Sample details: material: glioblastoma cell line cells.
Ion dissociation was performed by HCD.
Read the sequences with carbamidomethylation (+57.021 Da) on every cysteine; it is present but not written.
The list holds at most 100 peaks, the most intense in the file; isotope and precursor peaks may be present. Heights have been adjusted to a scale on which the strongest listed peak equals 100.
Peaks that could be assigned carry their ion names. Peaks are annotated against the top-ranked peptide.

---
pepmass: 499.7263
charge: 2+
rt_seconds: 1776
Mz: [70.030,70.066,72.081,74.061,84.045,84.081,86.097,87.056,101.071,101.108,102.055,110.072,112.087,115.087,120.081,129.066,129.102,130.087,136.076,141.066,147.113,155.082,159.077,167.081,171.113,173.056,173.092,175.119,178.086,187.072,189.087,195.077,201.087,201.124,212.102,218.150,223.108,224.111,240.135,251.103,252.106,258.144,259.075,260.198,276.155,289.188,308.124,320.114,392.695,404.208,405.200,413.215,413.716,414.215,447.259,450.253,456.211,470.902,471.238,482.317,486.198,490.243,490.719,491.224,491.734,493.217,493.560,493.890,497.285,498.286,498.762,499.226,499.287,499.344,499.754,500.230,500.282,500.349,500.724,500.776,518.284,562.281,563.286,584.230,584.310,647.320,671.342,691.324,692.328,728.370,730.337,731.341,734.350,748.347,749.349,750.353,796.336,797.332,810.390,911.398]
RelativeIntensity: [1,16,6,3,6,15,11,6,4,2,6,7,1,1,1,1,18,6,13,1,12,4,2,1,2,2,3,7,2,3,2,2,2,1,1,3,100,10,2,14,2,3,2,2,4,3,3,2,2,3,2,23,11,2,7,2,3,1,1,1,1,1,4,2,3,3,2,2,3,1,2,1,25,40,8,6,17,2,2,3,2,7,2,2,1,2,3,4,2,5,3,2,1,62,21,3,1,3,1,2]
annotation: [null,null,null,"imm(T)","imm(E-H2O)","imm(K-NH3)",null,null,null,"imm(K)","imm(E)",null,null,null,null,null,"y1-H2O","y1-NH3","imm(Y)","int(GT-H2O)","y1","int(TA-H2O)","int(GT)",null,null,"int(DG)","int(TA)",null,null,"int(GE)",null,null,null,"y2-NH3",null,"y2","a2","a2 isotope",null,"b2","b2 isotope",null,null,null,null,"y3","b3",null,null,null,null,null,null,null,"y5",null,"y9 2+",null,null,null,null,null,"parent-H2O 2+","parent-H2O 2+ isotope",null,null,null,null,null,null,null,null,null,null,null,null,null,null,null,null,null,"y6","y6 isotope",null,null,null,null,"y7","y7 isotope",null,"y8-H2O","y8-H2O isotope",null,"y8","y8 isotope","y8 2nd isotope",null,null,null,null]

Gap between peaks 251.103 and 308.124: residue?
The interval measures 57.021 and matches glycine (G), residue mass 57.021.

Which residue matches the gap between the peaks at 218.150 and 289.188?
It works out to 71.038, which fits alanine (A) (residue mass 71.037).

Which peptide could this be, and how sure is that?
SYGEDGTAAK
Posterior probability: 99%

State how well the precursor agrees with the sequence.
By calculation the m/z is 499.7249, which means an error of +2.8 ppm.

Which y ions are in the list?
y1, y2, y3, y5, y6, y7, y8 and y9.

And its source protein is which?
Midasin (MDN1, Q9NU22), residues 4587 to 4596.

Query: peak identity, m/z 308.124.
Assignment for m/z 308.124: b3, i.e. the first 3 residues (SYG), charge 1+.